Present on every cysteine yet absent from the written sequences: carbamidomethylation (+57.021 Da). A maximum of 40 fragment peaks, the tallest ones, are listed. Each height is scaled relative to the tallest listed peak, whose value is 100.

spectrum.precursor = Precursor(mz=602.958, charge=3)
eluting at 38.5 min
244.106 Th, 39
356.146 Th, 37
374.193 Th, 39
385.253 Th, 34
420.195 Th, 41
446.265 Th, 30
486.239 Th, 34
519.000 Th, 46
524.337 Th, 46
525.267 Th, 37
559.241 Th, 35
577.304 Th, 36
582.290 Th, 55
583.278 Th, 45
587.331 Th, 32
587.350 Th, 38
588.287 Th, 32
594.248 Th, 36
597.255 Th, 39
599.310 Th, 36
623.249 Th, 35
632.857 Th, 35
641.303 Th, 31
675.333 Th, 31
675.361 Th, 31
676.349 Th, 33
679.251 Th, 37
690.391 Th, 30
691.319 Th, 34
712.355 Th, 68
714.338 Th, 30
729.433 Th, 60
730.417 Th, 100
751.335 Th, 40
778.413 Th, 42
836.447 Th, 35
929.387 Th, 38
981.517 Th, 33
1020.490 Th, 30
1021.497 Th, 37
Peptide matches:
1. QAVTAAGMGCMAALEAVR, possible
Neutral mass: 1805.852 Da
Identified fragments:
b6-NH3 525.27
b7-NH3 582.29
y5 587.35
b7 599.31
b8-H2O 712.36
y7 729.43
b10-H2O 929.39
y9 1020.49
y9 M+1 1021.50

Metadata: Sample species: Caulobacter vibrioides NA1000. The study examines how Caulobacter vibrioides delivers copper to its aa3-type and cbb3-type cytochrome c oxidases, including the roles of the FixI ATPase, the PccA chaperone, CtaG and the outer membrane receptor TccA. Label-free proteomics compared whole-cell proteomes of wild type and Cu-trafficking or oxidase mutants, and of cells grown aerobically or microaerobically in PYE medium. Sample conditions: strain: NA1000; material: whole cells. Digestion of the proteins employed trypsin. The instrument in this experiment was timsTOF Pro.